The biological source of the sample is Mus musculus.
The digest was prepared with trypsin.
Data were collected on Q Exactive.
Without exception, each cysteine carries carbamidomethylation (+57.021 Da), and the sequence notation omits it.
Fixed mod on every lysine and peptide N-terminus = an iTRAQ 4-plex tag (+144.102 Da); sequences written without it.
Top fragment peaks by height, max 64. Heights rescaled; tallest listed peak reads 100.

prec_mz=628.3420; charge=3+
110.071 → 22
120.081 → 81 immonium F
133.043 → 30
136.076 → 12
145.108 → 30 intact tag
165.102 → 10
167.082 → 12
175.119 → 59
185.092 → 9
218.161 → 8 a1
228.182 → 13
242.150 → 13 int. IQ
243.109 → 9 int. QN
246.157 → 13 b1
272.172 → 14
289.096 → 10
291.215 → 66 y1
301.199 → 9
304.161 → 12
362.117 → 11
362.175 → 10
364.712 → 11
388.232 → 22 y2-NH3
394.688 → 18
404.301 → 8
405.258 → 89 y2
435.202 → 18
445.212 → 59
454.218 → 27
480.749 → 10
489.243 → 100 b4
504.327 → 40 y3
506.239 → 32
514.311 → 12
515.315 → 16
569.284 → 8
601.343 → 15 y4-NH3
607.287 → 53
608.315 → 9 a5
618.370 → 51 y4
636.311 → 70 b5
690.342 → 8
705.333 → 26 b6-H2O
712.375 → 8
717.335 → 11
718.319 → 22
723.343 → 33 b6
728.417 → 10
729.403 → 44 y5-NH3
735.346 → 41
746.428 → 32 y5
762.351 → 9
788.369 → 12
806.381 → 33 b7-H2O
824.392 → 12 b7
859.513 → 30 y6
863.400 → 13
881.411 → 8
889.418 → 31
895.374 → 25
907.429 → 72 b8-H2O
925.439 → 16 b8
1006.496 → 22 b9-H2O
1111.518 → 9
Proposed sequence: TAGDFSTTVIQNVNK
Probability: 0.99
Other candidates: -
Modified residues: only the fixed ones
Calculated monoisotopic mass: 1882.0040 Da
Bonds covered: 12 of 14
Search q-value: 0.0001
Protein's organism: Mus musculus
Peptide ends: one end was not made by the enzyme
Stretches of unproven order: A2-D4